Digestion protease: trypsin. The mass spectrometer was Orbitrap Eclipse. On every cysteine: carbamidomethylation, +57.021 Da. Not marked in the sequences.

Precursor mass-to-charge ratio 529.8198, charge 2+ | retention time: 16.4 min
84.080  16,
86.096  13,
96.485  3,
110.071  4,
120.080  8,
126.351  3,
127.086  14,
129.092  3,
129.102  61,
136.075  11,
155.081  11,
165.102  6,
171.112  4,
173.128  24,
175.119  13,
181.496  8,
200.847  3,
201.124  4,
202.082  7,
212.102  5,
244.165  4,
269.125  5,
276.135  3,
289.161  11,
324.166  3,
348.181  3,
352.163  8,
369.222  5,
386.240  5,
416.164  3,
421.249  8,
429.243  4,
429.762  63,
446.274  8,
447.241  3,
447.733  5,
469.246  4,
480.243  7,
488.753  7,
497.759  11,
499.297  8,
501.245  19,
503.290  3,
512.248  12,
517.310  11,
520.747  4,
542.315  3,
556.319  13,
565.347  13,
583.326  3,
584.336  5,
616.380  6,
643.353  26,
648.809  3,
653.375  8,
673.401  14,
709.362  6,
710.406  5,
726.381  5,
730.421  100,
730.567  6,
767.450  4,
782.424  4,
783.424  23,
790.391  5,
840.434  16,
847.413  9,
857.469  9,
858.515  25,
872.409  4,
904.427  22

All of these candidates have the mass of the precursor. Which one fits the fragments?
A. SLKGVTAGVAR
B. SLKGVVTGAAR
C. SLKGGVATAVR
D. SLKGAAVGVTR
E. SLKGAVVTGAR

The answer is C, SLKGGVATAVR. Matched b and y ion counts: 7 for A, 7 for B, 10 for C, 7 for D and 8 for E.

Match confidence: 99%
Identified fragments:
imm K-NH3 84.080
imm L/I 86.096
a2 173.128
y1 175.119
b2 201.124
b4 386.240
y9-NH3²⁺ 421.249
y4-NH3 429.243
y9²⁺ 429.762
y4 446.274
y5-H2O 499.297
y5 517.310
y6 616.380
y7 673.401
y8 730.421
y9 858.515
Another precursor seems to contribute: GPGGM(+15.99)SGPLGGR, charge 2, m/z 529.76; its peaks: b2 155.081, b3 212.102, b4 269.125, y3 289.161, y6 556.319, y7 643.353, y8 790.391, y9 847.413, y10 904.427